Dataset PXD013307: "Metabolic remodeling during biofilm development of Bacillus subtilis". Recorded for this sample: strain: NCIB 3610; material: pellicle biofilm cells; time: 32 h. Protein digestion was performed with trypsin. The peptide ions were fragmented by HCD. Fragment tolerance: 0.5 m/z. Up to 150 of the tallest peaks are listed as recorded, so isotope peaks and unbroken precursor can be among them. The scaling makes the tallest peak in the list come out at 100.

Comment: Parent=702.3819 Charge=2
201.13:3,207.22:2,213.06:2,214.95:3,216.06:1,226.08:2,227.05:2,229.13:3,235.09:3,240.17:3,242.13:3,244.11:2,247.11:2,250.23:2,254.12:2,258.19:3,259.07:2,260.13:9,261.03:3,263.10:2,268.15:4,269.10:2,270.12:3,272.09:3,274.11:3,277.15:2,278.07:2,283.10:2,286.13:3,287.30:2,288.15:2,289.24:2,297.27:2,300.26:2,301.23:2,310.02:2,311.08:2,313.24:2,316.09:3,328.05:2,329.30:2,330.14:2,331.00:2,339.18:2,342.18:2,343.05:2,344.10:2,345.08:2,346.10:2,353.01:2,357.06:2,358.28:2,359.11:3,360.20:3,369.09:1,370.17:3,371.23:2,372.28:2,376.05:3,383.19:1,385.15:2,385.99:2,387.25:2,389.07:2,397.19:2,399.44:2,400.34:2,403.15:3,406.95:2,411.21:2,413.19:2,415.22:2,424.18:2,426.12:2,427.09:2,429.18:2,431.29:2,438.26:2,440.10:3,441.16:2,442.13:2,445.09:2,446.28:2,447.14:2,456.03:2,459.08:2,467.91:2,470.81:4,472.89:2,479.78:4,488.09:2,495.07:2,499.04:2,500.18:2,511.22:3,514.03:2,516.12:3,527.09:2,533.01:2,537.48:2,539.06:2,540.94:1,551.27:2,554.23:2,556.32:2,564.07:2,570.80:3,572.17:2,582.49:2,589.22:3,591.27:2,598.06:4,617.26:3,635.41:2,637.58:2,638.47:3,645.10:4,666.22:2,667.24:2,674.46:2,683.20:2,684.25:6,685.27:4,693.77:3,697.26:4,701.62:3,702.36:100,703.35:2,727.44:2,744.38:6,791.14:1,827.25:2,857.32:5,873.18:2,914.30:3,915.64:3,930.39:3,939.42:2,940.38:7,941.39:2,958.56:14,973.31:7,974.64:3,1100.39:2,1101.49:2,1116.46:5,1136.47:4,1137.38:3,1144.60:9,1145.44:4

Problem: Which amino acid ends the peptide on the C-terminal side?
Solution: Lysine, written K.

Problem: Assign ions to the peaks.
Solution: 258.19 is a_2+, 260.13 is y_2+, 268.15 is b_2-H2O+, 286.13 is b_2+, 359.11 is a_3+, 369.09 is b_3-H2O+, 370.17 is b_3-NH3+, 387.25 is b_3+, 446.28 is y_3+, 516.12 is b_4+, 744.38 is b_6+, 857.32 is b_7+, 940.38 is b_8-H2O+, 941.39 is b_8-H2O+ 13C, 958.56 is b_8+, 1144.60 is b_9+, 1145.44 is b_9+ 13C

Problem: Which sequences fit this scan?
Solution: ERTEEVLTWIK - very high

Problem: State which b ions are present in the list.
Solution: b2, b3, b4, b6, b7, b8 and b9.

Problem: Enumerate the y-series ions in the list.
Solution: y2 and y3.